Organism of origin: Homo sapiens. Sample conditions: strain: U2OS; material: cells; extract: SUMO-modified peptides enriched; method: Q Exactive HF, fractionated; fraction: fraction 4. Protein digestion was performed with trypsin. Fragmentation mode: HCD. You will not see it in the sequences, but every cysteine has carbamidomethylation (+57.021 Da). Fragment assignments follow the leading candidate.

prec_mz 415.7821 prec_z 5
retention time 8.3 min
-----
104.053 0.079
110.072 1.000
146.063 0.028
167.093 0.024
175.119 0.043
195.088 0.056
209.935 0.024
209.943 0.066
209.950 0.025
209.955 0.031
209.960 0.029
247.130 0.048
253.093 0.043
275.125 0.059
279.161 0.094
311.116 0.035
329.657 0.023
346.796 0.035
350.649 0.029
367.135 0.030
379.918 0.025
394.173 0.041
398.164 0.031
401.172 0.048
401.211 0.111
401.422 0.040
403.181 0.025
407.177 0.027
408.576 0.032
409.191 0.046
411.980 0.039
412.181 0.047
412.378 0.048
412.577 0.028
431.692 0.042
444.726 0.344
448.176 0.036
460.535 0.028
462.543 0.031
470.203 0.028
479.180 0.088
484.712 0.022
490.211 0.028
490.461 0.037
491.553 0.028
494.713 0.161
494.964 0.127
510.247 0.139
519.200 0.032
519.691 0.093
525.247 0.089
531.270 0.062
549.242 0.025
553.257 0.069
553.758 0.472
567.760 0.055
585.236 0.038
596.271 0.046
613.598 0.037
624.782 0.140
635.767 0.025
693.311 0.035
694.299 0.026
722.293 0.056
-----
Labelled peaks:
y1 +R 175.12
y4 +PVC 531.27
y6^2 +NR 401.21
y7^2 +S 444.73
y8^2 +M 510.25
y9^2 +D 567.76
y10^2 +G 596.27
y11^2 +G 624.78
y12^2 +H 693.31
y12^3 462.54
y13^3 +S 491.55
y17^3 613.60
b11-H2O^2 519.69
precursor-H2O^5 412.18
precursor-NH3^5 412.38
GH-CO internal 167.09
GH internal 195.09
HD internal 253.09
HDGG internal 367.14
imm M 104.05
imm H 110.07
precursor-NH3^5 13C 412.58
Top hit: [Acetyl]-GHDGGHSHGGDMSNRPVCR
Confidence: near certain
Other possibilities: none close
Modifications: acetylation on the N-terminus | Elemental formula: C80H123N33O29S2 | Explained intensity: 52% | Protein: Serine/threonine-protein phosphatase 1 regulatory subunit 10 (PPP1R10, Q96QC0) | Position in protein: 895-913 | Taxon: Homo sapiens | Measured neutral mass: 2073.874 Da